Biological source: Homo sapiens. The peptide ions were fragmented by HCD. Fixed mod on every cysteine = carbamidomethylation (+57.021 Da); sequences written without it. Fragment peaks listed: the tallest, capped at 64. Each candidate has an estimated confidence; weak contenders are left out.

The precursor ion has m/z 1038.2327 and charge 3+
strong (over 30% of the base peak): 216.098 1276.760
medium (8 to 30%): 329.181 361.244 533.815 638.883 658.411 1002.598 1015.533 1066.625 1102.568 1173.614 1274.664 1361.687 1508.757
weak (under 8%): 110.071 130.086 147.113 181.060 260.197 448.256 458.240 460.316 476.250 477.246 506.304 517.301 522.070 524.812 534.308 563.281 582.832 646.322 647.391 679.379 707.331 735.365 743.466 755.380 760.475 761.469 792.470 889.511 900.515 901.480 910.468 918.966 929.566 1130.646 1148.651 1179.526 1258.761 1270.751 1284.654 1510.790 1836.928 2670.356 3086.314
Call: [+42.0106]-IPRNTVVPTKKSQIFSTASDNQPTVTIK
How sure: 90%
Also possible: none in contention
Modifications: acetylation on the N-terminus
Theoretical neutral mass: 3111.6928 Da
Intensity explained: 76%
Bonds covered: 13 of 27
Precursor neutral mass: 3111.676 Da
Ion assignments: 1276.760 (b11), 216.098 (internal NT), 1102.568 (y10), 658.411 (y6), 329.181 (internal SQI), 361.244 (y3), 1361.687 (y13), 1173.614 (y11), 638.883 (b11++), 1508.757 (y14), 1274.664 (y12), 1015.533 (y9), 147.113 (y1), 1836.928 (y17), 1130.646 (b10-H2O), 1258.761 (b11-H2O), 900.515 (y8), 476.250 (internal SQIF), 260.197 (y2), 910.468 (y17-NH3++), 918.966 (y17++), 130.086 (y1-NH3), 460.316 (y4)